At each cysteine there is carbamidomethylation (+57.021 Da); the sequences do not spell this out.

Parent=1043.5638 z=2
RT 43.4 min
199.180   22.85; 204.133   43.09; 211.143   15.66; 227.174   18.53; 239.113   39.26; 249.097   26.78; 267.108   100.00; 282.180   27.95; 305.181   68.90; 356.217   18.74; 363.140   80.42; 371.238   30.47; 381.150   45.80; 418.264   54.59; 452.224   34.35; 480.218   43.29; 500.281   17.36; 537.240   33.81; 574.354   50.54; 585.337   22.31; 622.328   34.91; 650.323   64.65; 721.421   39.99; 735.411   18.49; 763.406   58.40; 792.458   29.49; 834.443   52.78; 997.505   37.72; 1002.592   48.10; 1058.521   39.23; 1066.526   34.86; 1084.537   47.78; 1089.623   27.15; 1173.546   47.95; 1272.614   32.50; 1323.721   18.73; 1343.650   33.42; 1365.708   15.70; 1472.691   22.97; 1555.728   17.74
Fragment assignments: 204.133 is y2 +GK | 305.181 is y3 +T | 418.264 is y4 +L | 574.354 is y6 +GV | 721.421 is y7 +F | 792.458 is y8 +A | 1002.592 is y10 +PL | 1089.623 is y11 +S | 1323.721 is y13 +AY | 267.108 is b2 +HE | 381.150 is b3 +N | 480.218 is b4 +V | 537.240 is b5 +G | 650.323 is b6 +L | 763.406 is b7 +L | 834.443 is b8 +A | 997.505 is b9 +Y | 1084.537 is b10 +S | 1365.708 is b13 +PLA | 249.097 is b2-H2O | 363.140 is b3-H2O | 1066.526 is b10-H2O | 239.113 is a2 | 452.224 is a4 | 622.328 is a6 | 735.411 is a7 | 199.180 is LL-CO internal | 211.143 is PL internal | 227.174 is LL internal | 282.180 is PLA internal | 585.337 is PLAFGV internal
Shortlist:
#1 HENVGLLAYSPLAFGVLTGK 99%
Modifications: none | Elemental formula: C97H152N24O27 | Error: -6.1 ppm | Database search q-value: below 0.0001 | Protein: Protein tas (Fjoh_0830, A5FLP8) | Position in protein: 224-243 | Observed mass: 2085.113 Da | Order taken from the database: H1-E2, P11-L12, G15-V16, G19-K20

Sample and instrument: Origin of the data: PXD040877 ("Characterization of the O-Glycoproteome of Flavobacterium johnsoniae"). The sample material stems from Flavobacterium johnsoniae UW101. Recorded for this sample: strain: UW101; material: soluble fraction; extract: SDS-PAGE gel bands, trypsin digest. Digestion protease: trypsin. Spectrometer: Orbitrap Fusion Lumos.